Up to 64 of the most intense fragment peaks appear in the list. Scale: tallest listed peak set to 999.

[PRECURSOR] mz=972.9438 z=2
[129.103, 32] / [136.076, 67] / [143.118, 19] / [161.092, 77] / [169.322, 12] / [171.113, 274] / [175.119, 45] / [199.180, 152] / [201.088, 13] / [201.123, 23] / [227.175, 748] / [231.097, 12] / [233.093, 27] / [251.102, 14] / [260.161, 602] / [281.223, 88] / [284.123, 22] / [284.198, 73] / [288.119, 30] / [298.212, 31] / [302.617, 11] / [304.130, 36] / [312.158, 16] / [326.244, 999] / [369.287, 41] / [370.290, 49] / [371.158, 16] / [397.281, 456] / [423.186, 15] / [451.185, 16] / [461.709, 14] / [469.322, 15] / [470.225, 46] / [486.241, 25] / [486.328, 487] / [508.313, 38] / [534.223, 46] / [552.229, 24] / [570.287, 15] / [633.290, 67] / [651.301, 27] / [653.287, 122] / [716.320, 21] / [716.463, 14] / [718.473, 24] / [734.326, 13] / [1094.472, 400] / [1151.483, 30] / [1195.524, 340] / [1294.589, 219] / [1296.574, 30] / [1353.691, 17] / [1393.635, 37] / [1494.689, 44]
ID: YSAETVVTPTGADGEYER (90%)
Modified residues: none; Molecular formula: C83H125N21O33; Monoisotopic mass: 1943.8749 Da; Error: -0.9 ppm; Explained intensity: 25%; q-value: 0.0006; Species: Brachypodium distachyon; Neutral mass: 1943.873 Da; Termini: one end was not made by the enzyme; Order not fixed by the main ion series: Y1-S2, A3-E4, P9-D13, G14-E17
Explained peaks: 136.076: imm. Y | 175.119: y1+ | 233.093: b2-H2O+ | 251.102: b2+ | 288.119: SAE internal | 304.130: b3-H2O+ | 423.186: a4+ | 451.185: b4+ | 534.223: b5-H2O+ | 552.229: b5+ | 633.290: b6-H2O+ | 651.301: b6+ | 653.287: y5+ | 1094.472: y10+ | 1195.524: y11+ | 1294.589: y12+ | 1494.689: y14+

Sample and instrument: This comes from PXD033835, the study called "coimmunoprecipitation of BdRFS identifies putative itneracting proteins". Organism(s): Brachypodium distachyon. Protease used: trypsin. What were the spectra measured on? Q Exactive HF. Fragment peaks have been charge-reduced to 1+ wherever their charge could be determined.